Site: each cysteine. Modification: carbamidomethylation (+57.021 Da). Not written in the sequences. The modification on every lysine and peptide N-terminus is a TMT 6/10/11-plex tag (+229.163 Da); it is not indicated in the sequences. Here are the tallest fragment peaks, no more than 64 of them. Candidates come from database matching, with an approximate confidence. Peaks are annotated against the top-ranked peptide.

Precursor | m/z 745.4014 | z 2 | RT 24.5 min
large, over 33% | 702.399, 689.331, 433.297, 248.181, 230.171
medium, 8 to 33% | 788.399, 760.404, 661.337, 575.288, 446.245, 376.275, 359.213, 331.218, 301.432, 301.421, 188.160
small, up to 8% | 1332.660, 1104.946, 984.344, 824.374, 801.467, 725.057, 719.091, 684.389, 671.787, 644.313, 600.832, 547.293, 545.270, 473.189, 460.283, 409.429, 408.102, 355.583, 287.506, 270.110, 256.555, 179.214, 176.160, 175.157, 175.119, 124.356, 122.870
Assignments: y1 at 376.275, y2 at 433.297, y5 at 702.399, y6 at 801.467, b1 at 359.213, b2 at 446.245, b3 at 575.288, b4 at 689.331, b5 at 788.399, y5-H2O at 684.389, a1 at 331.218, a3 at 547.293, a4 at 661.337, a5 at 760.404, PGD internal at 270.110, tag ion at 230.171
Candidate: ESENVPGDGK
Conf.: 0.99
Competing matches: n/a
Mass error: +3.8 ppm | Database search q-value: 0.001 | From protein: E3 ubiquitin-protein ligase RBBP6 (Rbbp6, P97868) | Protein positions: 921-930 | Stretches of unproven order: P6-D8

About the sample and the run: The sample derives from Mus musculus. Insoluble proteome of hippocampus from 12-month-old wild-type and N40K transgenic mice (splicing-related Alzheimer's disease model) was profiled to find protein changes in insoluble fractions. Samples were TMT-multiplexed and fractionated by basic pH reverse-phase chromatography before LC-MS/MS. Proteins were cut into peptides with trypsin. Recorded with HCD fragmentation (instrument: Q Exactive HF).